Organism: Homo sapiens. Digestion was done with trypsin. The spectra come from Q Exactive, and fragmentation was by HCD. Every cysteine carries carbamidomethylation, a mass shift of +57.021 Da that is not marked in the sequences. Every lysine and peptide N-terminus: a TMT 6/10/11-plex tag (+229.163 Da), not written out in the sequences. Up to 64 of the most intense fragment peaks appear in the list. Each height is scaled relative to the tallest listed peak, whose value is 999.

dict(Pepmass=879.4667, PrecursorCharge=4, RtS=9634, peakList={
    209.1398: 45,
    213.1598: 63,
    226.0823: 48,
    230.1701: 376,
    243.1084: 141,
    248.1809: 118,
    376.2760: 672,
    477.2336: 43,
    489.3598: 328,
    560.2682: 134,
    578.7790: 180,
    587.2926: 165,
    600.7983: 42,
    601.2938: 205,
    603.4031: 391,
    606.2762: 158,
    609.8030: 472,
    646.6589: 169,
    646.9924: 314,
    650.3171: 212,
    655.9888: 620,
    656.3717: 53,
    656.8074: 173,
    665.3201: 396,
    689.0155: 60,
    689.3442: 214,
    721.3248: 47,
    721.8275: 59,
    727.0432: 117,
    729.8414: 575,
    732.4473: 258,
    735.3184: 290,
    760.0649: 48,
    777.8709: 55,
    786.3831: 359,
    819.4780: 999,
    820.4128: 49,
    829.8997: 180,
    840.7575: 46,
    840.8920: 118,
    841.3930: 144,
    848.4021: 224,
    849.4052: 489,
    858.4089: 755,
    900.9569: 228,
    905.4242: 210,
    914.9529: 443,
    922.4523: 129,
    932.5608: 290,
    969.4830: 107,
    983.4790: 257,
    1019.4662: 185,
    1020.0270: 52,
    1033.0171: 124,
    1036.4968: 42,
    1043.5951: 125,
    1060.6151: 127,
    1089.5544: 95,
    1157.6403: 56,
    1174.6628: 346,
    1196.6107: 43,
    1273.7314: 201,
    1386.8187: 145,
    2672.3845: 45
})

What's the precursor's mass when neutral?
Applying (m/z − 1.00728) × 4 yields 3513.838 Da.

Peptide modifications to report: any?
Yes (oxidation on M8).

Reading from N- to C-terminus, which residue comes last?
Lysine, symbol K.

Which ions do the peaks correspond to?
376.2760 → y1
489.3598 → y2
603.4031 → y3
732.4473 → y4
819.4780 → y5
932.5608 → y6
1060.6151 → y7
1174.6628 → y8
1273.7314 → y9
1386.8187 → y10
477.2336 → b2
606.2762 → b3
735.3184 → b4
848.4021 → b5
905.4242 → b6
1019.4662 → b7
1043.5951 → y7-NH3
1157.6403 → y8-NH3
820.4128 → a5
230.1701 → tag ion

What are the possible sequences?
{"SCEELGNM[Oxidation]VQELSGLHVLVNQLSENLK": 0.99}

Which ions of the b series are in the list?
b2, b3, b4, b5, b6 and b7.

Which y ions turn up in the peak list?
y1, y2, y3, y4, y5, y6, y7, y8, y9 and y10.